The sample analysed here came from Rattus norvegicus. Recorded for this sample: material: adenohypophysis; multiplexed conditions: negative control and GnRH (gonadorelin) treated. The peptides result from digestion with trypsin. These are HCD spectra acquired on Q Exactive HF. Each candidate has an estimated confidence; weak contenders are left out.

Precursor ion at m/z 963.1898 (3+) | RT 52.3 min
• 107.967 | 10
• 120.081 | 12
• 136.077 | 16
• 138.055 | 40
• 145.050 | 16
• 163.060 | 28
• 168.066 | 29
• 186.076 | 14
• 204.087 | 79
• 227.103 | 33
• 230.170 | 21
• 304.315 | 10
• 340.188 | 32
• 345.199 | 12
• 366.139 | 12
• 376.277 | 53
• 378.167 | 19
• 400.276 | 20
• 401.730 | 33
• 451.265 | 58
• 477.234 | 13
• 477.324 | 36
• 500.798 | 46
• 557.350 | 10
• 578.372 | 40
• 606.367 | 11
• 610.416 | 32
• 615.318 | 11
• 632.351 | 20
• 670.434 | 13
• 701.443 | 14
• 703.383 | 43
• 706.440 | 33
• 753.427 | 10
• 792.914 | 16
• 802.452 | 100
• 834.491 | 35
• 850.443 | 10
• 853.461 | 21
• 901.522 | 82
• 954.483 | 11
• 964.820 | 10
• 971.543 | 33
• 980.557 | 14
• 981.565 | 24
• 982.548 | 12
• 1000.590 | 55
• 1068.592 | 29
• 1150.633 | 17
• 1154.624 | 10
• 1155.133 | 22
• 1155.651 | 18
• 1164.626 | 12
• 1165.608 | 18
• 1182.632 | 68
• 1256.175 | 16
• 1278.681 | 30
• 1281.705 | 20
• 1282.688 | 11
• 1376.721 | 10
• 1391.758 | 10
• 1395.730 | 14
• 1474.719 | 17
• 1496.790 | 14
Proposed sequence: (tmt)-DSTVAVVVYDITNVNSFQQTTK(tmt) 99%
PTMs: a TMT 6/10/11-plex tag on the N-terminus and a TMT 6/10/11-plex tag on K22 | Molecular formula: C122[13C]8H209N29[15N]2O42 | Calculated monoisotopic mass: 2886.5380 Da | Intensity explained: 50% | Backbone bonds with an ion: 17 of 21 | Measured neutral mass: 2886.548 Da | Residues whose order the peaks leave open: S2-V4, Y9-D10, T12-N13
Fragment ions: {"y1 +K(tmt)": 376.28, "y2 +T": 477.32, "y3 +T": 578.37, "y4 +Q": 706.44, "y5 +Q": 834.49, "y6 +F": 981.57, "y7 +S": 1068.59, "y8 +N": 1182.63, "y9 +V": 1281.71, "y11 +TN": 1496.79, "b1 +(tmt)-D": 345.20, "b4 +STV": 632.35, "b5 +A": 703.38, "b6 +V": 802.45, "b7 +V": 901.52, "b8 +V": 1000.59, "b10 +YD": 1278.68, "b11 +I": 1391.76, "y8-H2O": 1164.63, "y8-NH3": 1165.61, "int. VYD": 378.17, "int. VVYD": 477.23, "imm. F": 120.08, "imm. Y": 136.08, "whole tag": 230.17}